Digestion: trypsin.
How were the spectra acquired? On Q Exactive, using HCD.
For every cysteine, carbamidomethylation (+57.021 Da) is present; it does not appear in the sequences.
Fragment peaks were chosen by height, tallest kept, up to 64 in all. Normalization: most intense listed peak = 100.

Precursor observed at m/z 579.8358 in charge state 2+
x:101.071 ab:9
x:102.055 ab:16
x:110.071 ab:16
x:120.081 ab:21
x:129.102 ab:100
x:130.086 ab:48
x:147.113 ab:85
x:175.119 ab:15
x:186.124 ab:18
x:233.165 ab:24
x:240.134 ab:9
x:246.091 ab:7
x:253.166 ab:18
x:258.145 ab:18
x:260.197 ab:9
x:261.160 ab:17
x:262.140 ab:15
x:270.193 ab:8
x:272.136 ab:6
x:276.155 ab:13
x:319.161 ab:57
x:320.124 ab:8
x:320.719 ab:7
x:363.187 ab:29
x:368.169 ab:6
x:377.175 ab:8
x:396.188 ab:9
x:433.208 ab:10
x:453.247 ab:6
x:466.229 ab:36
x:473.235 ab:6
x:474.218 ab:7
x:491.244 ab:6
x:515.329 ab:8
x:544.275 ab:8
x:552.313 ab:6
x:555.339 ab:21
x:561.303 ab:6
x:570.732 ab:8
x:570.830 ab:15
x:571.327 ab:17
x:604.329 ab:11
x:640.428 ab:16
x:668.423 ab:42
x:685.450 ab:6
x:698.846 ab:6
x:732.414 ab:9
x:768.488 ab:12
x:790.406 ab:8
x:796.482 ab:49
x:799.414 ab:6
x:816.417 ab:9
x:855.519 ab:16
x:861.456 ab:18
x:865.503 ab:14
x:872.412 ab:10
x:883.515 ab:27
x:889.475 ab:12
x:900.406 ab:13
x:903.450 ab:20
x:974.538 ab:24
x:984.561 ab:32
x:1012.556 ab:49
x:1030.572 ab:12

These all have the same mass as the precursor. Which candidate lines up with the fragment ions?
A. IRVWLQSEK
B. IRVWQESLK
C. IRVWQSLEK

Pick A, IRVWLQSEK. Match counts for b and y ions: 13 for A, 8 for B and 9 for C.

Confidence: 0.99
Assignments:
m/z 101.071: immonium Q
m/z 102.055: immonium E
m/z 129.102: y1-H2O+
m/z 130.086: y1-NH3+
m/z 147.113: y1+
m/z 253.166: b2-NH3+
m/z 258.145: y2-H2O+
m/z 270.193: b2+
m/z 276.155: y2+
m/z 363.187: y3+
m/z 473.235: y4-H2O+
m/z 474.218: y4-NH3+
m/z 491.244: y4+
m/z 555.339: b4+
m/z 570.830: parent-H2O++
m/z 571.327: parent-NH3++
m/z 604.329: y5+
m/z 640.428: a5+
m/z 668.423: b5+
m/z 768.488: a6+
m/z 790.406: y6+
m/z 796.482: b6+
m/z 855.519: a7+
m/z 865.503: b7-H2O+
m/z 883.515: b7+
m/z 889.475: y7+
m/z 984.561: a8+
m/z 1012.556: b8+